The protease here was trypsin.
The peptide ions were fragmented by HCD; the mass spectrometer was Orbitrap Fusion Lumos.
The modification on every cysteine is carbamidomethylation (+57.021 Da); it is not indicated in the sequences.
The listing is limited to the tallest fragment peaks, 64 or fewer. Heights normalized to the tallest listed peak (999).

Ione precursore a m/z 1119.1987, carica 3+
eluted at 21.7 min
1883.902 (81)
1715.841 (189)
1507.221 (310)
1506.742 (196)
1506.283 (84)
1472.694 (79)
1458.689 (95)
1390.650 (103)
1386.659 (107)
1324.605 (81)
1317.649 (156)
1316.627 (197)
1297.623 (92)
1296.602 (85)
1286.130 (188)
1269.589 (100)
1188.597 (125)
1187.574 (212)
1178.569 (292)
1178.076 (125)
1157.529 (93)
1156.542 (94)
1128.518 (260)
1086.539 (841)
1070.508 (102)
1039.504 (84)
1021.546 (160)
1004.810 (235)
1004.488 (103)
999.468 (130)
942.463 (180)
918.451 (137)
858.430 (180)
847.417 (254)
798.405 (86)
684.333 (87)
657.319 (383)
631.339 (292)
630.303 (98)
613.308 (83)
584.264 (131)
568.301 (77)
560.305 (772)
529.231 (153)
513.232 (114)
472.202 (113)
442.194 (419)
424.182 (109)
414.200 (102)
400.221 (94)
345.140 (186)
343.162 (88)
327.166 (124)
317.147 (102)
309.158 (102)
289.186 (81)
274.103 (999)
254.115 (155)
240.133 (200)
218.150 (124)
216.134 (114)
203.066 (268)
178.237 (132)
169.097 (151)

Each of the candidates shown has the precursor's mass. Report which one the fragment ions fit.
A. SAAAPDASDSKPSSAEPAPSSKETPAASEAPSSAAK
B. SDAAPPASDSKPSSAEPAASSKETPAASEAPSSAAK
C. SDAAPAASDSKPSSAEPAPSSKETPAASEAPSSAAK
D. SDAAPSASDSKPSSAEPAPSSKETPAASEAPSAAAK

Answer: C

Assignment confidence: 99%
Fragment ions: 169.097 = AP internal; 203.066 = b2+; 216.134 = SK internal; 218.150 = y2+; 240.133 = AAP internal; 274.103 = b3+; 289.186 = y3+; 317.147 = a4+; 327.166 = PAAS internal; 343.162 = PSSA internal; 345.140 = b4+; 400.221 = SKPS internal; 414.200 = a5+; 424.182 = b5-H2O+; 442.194 = b5+; 472.202 = PSSAE internal; 513.232 = b6+; 560.305 = y6+; 584.264 = b7+; 631.339 = y7+; 847.417 = y9+; 858.430 = y18++; 918.451 = y10+; 942.463 = y20++; 1086.539 = y12+; 1178.076 = y25++; 1178.569 = y25++ isotope; 1187.574 = y13+; 1316.627 = y14+; 1386.659 = y29++; 1715.841 = y18+; 1883.902 = y20+